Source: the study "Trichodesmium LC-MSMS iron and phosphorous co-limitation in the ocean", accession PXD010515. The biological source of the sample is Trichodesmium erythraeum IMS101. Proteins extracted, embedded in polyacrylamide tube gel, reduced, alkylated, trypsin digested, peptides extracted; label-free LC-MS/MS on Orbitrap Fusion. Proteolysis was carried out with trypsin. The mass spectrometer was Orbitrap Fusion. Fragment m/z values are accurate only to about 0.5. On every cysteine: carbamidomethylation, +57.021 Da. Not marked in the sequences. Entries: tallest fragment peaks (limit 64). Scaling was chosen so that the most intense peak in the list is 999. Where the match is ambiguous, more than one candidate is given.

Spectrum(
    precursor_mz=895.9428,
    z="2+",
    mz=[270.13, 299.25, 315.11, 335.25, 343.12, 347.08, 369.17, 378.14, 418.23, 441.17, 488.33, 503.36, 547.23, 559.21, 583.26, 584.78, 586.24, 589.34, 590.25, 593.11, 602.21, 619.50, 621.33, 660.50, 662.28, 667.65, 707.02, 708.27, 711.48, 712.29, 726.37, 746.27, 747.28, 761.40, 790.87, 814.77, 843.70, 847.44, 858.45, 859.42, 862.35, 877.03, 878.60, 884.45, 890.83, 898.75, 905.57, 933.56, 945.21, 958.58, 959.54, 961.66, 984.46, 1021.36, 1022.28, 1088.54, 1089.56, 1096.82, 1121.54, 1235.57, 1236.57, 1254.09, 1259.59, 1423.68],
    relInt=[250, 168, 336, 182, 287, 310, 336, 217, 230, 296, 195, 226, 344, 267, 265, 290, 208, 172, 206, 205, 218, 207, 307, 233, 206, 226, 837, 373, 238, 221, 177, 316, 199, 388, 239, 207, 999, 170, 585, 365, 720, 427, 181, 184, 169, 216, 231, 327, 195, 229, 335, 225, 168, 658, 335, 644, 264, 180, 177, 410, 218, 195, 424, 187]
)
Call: AKDAGLDVYPVDEAAEK
P(correct): 99%
Calculated mass: 1789.8734 Da | Precursor error: -1.3 ppm | Cleavages seen: 9 of 16 | Observed mass: 1789.871 Da | Order not fixed by the main ion series: A1-D3, A4-L6, D7-V8, A15-K17
Explained peaks: 347.08: y3 | 418.23: y4 | 547.23: y5 | 662.28: y6 | 761.40: y7 | 858.45: y8 | 1021.36: y9 | 1235.57: y11 | 315.11: b3 | 933.56: b9 | 369.17: b4-NH3 | 859.42: y8 iso1 | 1022.28: y9 iso1 | 1236.57: y11 iso1